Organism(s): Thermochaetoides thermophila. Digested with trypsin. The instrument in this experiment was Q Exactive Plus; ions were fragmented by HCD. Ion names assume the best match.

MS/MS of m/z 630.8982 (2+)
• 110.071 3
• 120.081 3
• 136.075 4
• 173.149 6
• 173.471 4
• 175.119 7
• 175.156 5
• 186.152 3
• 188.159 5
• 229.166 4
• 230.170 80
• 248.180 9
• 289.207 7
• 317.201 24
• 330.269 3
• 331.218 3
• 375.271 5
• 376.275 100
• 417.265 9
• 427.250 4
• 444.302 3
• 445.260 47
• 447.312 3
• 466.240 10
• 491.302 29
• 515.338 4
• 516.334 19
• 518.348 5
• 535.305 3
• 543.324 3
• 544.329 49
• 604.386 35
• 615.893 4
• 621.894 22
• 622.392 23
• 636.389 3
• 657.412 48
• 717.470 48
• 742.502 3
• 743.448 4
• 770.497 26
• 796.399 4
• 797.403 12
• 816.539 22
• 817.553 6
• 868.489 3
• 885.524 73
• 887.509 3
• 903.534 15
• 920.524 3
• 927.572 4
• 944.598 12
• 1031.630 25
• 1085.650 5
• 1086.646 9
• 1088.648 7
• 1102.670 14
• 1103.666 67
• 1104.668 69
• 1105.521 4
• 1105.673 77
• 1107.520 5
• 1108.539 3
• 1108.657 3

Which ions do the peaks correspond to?
230.170 [intact tag]; 289.207 [a1]; 317.201 [b1]; 376.275 [y1]; 417.265 [a2]; 427.250 [b2-H2O]; 445.260 [b2]; 491.302 [y2]; 516.334 [a3]; 544.329 [b3]; 604.386 [y3]; 621.894 [parent-H2O^2]; 622.392 [parent-NH3^2]; 657.412 [b4]; 717.470 [y4]; 742.502 [a5]; 770.497 [b5]; 816.539 [y5]; 868.489 [b6-NH3]; 885.524 [b6]; 927.572 [y6-NH3]; 944.598 [y6]

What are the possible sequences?
[TMT6plex]-SQVLLDK[TMT6plex] - 99%